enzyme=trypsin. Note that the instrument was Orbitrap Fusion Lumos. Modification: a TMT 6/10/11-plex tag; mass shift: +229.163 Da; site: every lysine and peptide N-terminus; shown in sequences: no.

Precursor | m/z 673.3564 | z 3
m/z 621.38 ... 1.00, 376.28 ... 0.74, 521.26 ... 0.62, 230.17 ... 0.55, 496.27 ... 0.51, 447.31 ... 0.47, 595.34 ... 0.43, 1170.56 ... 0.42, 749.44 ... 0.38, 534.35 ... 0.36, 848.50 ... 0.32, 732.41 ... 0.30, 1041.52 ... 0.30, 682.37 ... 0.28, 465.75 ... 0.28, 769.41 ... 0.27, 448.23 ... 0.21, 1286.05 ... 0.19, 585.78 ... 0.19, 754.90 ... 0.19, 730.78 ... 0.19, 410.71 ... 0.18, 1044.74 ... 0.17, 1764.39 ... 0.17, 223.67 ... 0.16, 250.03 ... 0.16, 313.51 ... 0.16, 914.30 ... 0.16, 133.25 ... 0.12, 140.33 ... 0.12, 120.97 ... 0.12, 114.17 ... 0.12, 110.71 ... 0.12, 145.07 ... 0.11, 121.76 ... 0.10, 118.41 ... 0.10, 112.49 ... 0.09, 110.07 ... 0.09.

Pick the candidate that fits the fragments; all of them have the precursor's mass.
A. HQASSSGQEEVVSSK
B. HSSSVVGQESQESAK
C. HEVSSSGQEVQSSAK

C; HEVSSSGQEVQSSAK.

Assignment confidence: 0.99
Fragment assignments: y4 621.38; y1 376.28; b8^2 521.26; cleaved tag 230.17; b2 496.27; y2 447.31; b3 595.34; b9 1170.56; y5 749.44; y3 534.35; y6 848.50; y5-NH3 732.41; b8 1041.52; b4 682.37; b5 769.41; b7-H2O^2 448.23; b9^2 585.78; imm H 110.07